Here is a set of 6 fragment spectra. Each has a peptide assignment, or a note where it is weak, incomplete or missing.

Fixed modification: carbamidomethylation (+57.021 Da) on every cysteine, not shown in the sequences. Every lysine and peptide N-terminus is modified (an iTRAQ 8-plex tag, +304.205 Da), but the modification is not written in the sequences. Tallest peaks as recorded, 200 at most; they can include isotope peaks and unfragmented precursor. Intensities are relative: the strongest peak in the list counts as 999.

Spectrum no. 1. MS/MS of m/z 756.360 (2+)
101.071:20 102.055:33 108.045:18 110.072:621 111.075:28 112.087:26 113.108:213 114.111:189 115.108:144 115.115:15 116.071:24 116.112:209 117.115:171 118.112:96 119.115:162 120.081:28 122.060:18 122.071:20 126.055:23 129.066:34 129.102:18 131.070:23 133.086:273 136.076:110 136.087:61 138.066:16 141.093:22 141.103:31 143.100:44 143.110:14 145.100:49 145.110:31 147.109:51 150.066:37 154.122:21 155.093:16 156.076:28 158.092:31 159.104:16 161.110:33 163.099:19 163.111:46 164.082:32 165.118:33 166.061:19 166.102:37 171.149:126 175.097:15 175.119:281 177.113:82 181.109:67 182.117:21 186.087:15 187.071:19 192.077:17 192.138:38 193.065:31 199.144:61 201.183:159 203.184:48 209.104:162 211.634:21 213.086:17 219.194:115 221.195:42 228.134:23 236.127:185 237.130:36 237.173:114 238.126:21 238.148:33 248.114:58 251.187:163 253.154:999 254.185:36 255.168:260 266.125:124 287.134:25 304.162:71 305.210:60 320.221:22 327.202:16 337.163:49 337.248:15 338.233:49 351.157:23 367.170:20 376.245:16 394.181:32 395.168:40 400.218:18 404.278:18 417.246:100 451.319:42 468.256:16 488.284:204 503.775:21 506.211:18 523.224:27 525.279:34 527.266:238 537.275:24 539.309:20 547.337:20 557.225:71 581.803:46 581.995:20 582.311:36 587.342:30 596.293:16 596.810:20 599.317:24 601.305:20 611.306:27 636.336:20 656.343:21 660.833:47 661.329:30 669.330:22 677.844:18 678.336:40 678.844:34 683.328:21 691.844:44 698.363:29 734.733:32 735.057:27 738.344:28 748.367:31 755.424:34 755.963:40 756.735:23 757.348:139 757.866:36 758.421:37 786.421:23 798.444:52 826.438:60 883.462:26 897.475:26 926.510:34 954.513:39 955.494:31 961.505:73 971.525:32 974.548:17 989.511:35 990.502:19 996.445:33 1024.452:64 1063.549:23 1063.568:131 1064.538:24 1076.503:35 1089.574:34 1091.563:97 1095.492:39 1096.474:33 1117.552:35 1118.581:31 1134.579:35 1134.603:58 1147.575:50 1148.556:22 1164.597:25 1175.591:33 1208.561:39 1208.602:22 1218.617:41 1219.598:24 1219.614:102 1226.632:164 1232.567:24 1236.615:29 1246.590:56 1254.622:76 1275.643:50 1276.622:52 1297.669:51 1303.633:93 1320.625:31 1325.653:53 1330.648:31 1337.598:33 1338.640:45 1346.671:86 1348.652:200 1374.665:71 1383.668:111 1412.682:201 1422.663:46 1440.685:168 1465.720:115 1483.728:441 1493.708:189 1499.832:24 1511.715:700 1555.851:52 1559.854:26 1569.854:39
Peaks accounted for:
y1+ +R	175.119
y2+ +E	304.162
y3+ +I	417.246
y4+ +A	488.284
b7+	1024.452
b8+ +A	1095.492
b9+ +I	1208.561
y1-NH3+	158.092
y2-NH3+	287.134
y3-NH3+	400.218
imm E	102.055
imm R-NH3	112.087
tag ion	305.210
reporter	113.108
reporter	114.111
reporter	115.108
reporter	115.115
reporter	116.112
reporter	117.115
reporter	118.112
reporter	119.115
Candidates:
#1 MESGDEAAIER	doubtful, 30%
Precursor neutral mass: 1510.705 Da

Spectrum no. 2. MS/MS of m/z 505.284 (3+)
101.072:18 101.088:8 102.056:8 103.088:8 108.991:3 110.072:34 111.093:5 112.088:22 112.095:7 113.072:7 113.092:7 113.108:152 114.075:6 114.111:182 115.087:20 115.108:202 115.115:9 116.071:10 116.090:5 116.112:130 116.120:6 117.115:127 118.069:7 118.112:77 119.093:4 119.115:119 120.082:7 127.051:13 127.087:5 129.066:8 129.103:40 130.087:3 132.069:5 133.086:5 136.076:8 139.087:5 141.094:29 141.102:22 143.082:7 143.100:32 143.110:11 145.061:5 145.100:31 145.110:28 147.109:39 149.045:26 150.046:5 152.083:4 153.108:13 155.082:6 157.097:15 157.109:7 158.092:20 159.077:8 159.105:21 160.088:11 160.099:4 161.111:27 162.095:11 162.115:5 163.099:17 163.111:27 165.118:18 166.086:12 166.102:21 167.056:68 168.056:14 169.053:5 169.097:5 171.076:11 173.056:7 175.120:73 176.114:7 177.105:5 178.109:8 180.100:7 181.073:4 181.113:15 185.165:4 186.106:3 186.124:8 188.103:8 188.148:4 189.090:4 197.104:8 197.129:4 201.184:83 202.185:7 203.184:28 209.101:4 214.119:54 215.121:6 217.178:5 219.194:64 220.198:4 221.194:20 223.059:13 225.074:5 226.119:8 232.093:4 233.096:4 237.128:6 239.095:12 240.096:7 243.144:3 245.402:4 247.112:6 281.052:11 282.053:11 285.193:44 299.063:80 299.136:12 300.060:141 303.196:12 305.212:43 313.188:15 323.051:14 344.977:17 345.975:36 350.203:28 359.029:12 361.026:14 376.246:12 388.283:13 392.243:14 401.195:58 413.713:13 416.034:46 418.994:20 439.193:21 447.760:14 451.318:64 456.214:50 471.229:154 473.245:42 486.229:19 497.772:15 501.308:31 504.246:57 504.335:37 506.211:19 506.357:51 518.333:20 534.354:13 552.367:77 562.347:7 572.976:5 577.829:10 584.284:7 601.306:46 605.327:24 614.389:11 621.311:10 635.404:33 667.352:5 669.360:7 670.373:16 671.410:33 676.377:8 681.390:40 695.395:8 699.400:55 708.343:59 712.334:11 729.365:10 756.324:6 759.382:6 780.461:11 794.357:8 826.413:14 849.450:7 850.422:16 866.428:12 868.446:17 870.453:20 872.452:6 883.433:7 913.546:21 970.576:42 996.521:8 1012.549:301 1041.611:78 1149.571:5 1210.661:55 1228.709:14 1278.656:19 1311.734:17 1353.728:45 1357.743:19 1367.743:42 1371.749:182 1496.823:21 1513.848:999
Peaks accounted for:
y1+ +R	175.120
y4+ +P[+15.9949]GQ	473.245
y4++	237.128
y6+ +GA	601.306
y7+ +Q	729.365
y8+ +P	826.413
y8++	413.713
y9+ +G	883.433
y10+ +L	996.521
b2+ +GR	518.333
b6+	913.546
b7+ +G	970.576
b8+ +A	1041.611
b9++ +P[+15.9949]	577.829
b11++ +GQ	670.373
y1-H2O+	157.109
y1-NH3+	158.092
y4-NH3+	456.214
y6-NH3+	584.284
y7-NH3+	712.334
y9-NH3+	866.428
b2-NH3+	501.308
b3-NH3+	614.389
b4-NH3+	671.410
prec+	1513.848
imm Q	101.072
imm R-NH3	112.088
tag ion	305.212
reporter	113.108
reporter	114.111
reporter	115.108
reporter	115.115
reporter	116.112
reporter	116.120
reporter	117.115
reporter	118.112
reporter	119.115
Candidates:
#1 GRLGPQGAP[+15.9949]GQR	tentative, 40%
Precursor neutral mass: 1512.830 Da

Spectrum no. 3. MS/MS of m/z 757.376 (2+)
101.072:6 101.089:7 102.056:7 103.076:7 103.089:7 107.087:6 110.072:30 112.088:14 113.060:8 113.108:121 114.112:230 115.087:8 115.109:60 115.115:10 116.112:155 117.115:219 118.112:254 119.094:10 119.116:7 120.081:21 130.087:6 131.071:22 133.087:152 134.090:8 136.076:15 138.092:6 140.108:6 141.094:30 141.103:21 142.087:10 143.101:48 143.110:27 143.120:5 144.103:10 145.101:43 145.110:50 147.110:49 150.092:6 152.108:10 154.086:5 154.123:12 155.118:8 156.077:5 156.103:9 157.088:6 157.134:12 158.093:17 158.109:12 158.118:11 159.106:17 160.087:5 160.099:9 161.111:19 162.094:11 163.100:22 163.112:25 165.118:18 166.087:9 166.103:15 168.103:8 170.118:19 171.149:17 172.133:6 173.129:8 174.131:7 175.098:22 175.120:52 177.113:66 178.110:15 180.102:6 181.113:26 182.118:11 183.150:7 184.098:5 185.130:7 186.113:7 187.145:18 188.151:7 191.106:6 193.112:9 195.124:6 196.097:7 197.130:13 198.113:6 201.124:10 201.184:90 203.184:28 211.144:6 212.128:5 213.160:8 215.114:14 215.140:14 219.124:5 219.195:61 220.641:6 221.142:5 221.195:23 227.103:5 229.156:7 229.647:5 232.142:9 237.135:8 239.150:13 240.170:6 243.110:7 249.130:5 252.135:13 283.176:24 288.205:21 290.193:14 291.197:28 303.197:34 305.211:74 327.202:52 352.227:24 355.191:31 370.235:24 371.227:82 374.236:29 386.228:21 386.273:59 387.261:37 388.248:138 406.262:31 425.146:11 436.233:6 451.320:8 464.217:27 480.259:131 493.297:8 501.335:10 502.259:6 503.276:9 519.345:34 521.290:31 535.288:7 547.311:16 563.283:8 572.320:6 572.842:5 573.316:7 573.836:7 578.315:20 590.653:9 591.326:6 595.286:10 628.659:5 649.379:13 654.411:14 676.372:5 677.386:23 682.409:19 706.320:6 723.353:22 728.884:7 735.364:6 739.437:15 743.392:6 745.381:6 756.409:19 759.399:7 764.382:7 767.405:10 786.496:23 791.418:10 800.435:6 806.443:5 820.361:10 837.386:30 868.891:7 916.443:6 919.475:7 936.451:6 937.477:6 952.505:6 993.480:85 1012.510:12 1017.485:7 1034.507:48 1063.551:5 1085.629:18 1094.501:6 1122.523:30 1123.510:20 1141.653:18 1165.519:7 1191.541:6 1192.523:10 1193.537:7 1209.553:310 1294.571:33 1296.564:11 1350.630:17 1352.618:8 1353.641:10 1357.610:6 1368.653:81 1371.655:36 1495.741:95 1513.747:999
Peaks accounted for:
y1+ +R	175.120
y2+ +G	232.142
y4+ +TF	480.259
y5+ +D	595.286
y6+ +Q	723.353
y7+ +N	837.386
y8+ +V	936.451
y9+ +G	993.480
y10+ +E	1122.523
b2+ +SE	521.290
b3+ +G	578.315
b4+ +V	677.386
b5+ +N	791.418
b6+ +Q	919.475
b7+ +D	1034.507
y1-NH3+	158.093
y2-NH3+	215.114
y6-NH3+	706.320
y7-NH3+	820.361
b2-H2O+	503.276
b7-NH3+	1017.485
a2+	493.297
imm Q	101.072
imm E	102.056
imm R-NH3	112.088
reporter	113.108
reporter	114.112
reporter	115.109
reporter	115.115
reporter	116.112
reporter	117.115
reporter	118.112
reporter	119.116
Candidates:
#1 SEGVNQDTFGR	fairly confident, 90%
Modified residues: only the fixed ones
Share of listed intensity explained: 28%
Precursor neutral mass: 1512.737 Da

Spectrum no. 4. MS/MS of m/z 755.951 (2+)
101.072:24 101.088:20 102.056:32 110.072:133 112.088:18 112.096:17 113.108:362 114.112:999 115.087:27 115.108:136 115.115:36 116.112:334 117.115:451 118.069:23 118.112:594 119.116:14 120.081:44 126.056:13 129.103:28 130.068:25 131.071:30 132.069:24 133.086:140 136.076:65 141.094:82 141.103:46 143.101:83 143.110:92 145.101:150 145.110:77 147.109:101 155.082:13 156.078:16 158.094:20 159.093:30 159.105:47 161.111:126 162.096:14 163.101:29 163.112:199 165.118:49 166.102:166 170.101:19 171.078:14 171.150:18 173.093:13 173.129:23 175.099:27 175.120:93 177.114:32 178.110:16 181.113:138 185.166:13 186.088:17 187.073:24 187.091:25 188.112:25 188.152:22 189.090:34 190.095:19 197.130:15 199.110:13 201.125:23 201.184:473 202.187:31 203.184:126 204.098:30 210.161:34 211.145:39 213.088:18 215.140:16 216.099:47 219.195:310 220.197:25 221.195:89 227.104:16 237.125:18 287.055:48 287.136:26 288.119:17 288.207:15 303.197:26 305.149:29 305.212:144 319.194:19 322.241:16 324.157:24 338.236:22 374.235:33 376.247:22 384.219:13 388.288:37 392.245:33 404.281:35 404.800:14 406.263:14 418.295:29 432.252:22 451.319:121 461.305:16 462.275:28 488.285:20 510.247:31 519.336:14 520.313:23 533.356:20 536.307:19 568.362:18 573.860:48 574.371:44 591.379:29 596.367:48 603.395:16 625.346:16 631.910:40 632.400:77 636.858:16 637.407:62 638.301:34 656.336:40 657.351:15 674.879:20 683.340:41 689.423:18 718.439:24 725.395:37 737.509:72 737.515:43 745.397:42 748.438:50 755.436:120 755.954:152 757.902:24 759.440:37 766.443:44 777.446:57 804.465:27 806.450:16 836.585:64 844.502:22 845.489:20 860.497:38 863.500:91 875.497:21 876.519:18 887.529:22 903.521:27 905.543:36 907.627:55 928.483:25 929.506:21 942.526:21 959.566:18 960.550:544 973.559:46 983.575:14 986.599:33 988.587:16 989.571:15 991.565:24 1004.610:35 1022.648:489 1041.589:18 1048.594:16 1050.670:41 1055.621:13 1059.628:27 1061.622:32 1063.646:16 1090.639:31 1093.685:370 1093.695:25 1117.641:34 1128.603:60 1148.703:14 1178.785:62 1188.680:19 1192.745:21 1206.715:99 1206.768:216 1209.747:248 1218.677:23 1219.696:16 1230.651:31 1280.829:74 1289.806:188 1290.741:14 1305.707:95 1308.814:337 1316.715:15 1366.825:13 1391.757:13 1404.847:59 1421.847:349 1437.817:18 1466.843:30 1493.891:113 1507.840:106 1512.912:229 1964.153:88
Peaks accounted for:
y2+ +NA	204.098
y3+ +T	305.149
b1+ +K	737.515
b2+ +V	836.585
b3+ +A	907.627
b4+ +D	1022.648
b5+ +A	1093.685
b6+ +L	1206.768
b8+ +TN	1421.847
y2-H2O+	186.088
y2-NH3+	187.073
y3-H2O+	287.136
y3-NH3+	288.119
b7-H2O+	1289.806
b8-NH3+	1404.847
prec++	755.954
tag ion	305.212
reporter	113.108
reporter	114.112
reporter	115.108
reporter	115.115
reporter	116.112
reporter	117.115
reporter	118.112
reporter	119.116
Candidates:
#1 KVADALTNA	confident, 99%
Modified residues: only the fixed ones
Share of listed intensity explained: 37%
Precursor neutral mass: 1509.887 Da

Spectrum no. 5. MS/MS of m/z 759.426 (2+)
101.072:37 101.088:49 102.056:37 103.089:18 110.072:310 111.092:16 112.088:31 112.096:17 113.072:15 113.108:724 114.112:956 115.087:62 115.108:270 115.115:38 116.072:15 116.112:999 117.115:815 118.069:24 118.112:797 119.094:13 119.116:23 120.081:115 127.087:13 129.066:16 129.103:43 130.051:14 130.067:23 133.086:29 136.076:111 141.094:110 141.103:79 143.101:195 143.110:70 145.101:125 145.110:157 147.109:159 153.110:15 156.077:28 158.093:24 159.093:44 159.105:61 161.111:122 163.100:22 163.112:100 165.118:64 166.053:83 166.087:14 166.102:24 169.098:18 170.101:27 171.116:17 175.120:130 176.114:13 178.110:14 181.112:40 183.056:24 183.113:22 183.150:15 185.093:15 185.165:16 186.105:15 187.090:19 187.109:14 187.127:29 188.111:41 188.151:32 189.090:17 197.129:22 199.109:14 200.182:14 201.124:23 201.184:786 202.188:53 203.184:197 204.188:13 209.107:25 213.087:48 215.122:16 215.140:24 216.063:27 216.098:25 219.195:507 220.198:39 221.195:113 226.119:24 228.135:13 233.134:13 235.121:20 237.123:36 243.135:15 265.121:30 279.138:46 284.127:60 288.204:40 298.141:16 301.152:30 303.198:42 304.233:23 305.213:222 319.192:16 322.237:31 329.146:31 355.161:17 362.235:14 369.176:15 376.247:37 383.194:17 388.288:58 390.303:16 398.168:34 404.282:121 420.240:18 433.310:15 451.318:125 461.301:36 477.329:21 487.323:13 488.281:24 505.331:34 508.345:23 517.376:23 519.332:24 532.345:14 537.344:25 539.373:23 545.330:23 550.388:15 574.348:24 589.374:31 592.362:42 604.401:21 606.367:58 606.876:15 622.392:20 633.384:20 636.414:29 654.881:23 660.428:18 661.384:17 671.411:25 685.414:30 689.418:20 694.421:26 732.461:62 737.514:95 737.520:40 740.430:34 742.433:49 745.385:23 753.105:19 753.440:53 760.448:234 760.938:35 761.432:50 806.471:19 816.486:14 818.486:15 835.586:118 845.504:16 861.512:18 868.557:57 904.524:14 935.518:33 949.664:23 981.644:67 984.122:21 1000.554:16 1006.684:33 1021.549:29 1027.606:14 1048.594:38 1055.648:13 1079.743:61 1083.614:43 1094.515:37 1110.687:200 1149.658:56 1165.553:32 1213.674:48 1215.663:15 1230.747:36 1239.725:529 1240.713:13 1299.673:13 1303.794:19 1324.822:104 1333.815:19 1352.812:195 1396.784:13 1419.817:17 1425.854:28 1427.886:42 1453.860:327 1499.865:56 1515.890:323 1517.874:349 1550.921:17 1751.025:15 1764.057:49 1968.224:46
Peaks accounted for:
y1+ +M[+15.9949]	166.053
y2+ +I	279.138
b1+ +K	737.514
b2+ +M	868.557
b3+ +L	981.644
b4+ +E	1110.687
b5+ +E	1239.725
b6+ +I	1352.812
y2-CH4SO+	215.140
a6+	1324.822
imm E	102.056
tag ion	305.213
reporter	113.108
reporter	114.112
reporter	115.108
reporter	115.115
reporter	116.112
reporter	117.115
reporter	118.112
reporter	119.116
Candidates:
#1 KMLEEIM[+15.9949]	leaning, 65%
Precursor neutral mass: 1516.837 Da

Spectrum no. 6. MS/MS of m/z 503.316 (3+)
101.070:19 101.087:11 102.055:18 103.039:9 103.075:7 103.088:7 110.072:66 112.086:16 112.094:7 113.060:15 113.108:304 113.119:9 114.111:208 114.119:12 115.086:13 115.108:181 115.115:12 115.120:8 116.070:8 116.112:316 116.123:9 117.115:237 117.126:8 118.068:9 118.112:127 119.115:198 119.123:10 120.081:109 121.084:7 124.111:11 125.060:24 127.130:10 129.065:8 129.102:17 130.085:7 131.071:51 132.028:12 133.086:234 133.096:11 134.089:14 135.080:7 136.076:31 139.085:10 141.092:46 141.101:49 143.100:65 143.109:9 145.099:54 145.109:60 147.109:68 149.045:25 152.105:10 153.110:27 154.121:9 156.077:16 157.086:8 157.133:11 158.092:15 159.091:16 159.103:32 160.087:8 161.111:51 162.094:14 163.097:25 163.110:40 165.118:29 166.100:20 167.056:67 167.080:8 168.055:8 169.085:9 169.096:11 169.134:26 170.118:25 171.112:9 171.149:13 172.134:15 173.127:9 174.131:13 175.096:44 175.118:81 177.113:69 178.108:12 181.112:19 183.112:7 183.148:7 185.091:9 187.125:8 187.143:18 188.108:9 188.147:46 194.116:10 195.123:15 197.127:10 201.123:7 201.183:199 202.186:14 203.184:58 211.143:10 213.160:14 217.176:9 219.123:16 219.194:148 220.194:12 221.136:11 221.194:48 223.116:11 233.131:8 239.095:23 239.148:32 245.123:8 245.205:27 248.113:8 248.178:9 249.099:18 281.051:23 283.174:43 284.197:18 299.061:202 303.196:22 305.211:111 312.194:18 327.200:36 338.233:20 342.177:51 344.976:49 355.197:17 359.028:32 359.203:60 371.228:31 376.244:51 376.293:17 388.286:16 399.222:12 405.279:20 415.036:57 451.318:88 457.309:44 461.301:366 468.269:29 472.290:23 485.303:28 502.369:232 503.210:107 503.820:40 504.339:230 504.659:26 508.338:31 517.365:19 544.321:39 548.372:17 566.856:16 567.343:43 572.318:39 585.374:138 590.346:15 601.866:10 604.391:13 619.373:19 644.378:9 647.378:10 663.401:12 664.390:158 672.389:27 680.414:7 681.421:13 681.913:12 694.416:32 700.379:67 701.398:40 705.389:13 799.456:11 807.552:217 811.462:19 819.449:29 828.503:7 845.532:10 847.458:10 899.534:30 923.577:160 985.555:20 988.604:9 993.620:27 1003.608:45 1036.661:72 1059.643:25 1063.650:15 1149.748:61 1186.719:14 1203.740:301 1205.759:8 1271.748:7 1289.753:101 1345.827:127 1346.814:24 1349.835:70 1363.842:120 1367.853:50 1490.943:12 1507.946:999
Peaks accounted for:
y1+ +R	175.118
y3+ +PS	359.203
y4+ +L	472.290
y5+ +L	585.374
y7++ +KD	566.856
b1+ +A	376.244
b3+ +KD	923.577
b4+ +L	1036.661
b5+ +L	1149.748
y1-NH3+	158.092
y2-NH3+	245.123
y3-NH3+	342.177
prec+	1507.946
imm R-NH3	112.086
tag ion	305.211
reporter	113.108
reporter	113.119
reporter	114.111
reporter	114.119
reporter	115.108
reporter	115.115
reporter	115.120
reporter	116.112
reporter	116.123
reporter	117.115
reporter	118.112
reporter	119.115
Candidates:
#1 AKDLLPSR	tentative, 60%
Precursor neutral mass: 1506.926 Da

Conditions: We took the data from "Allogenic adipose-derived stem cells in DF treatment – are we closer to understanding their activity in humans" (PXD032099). The sample was prepared from Homo sapiens. A non-randomized clinical trial compared topical allogeneic adipose-derived stem cells in fibrin gel with fibrin gel alone for neuropathic diabetic foot ulcers. Wound scrapings from a subset of patients in each group were collected before (day 0) and one week after (day 7) application and profiled by iTRAQ proteomics to find proteins linked to healing. Sample conditions: material: wound scraping; clinical group: neuropathic diabetic foot ulcer. The sample was digested using trypsin. Data acquired on Q Exactive. Peaks come from MaxQuant's processed lists, in which most multiply charged fragments are given as 1+.